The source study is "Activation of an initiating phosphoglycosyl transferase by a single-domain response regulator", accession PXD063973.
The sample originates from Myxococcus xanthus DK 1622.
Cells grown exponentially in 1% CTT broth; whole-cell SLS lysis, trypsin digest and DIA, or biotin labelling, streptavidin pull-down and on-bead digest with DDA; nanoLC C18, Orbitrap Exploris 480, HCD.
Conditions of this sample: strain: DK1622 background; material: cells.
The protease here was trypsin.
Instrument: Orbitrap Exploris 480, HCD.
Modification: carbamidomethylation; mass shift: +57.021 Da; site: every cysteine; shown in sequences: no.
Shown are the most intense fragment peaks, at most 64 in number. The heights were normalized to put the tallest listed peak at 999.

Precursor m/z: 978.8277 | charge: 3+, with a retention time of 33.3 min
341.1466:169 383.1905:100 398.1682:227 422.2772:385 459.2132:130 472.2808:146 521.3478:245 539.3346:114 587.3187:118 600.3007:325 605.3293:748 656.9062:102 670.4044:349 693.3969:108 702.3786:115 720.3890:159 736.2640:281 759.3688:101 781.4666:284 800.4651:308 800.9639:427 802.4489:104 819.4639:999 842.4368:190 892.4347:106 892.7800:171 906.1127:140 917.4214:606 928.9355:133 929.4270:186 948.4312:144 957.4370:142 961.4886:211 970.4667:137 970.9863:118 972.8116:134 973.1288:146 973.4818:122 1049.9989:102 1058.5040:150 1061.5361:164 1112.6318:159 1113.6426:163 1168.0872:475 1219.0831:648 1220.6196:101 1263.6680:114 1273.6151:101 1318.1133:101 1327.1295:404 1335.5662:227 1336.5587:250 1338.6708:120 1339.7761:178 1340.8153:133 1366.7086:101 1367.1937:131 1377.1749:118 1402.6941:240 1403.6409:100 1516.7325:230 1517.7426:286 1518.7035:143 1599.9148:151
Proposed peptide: TIKETFVPPVKVPYPFM(+15.99)DNDPNEGAI, 90%
PTMs: oxidation on M17
Molecular formula: C135H204N30O41S
Share of listed intensity explained: 46%
Protein: L-glutamate gamma-semialdehyde dehydrogenase (pruA, Q1CZZ5)
Protein's organism: Myxococcus xanthus
Observed mass: 2933.461 Da
Fragment ions: int. PNE at 341.1466, int. PNEG at 398.1682, int. PPVK at 422.2772, b4+ at 472.2808, int. PPVKV at 521.3478, y6+ at 600.3007, b12++ at 670.4044, b6-H2O+ at 702.3786, b6+ at 720.3890, int. PFM(+15.99)DND at 736.2640, b14++ at 800.4651, b14++ isotope at 800.9639, b7-NH3+ at 802.4489, b7+ at 819.4639, prec-H2O+++ at 972.8116, y19-NH3++ at 1049.9989, y19++ at 1058.5040, b10+ at 1112.6318, b10+ isotope at 1113.6426, b20++ at 1168.0872, b22++ at 1273.6151, y12+ at 1335.5662, y12+ isotope at 1336.5587, b12+ at 1339.7761, b14+ at 1599.9148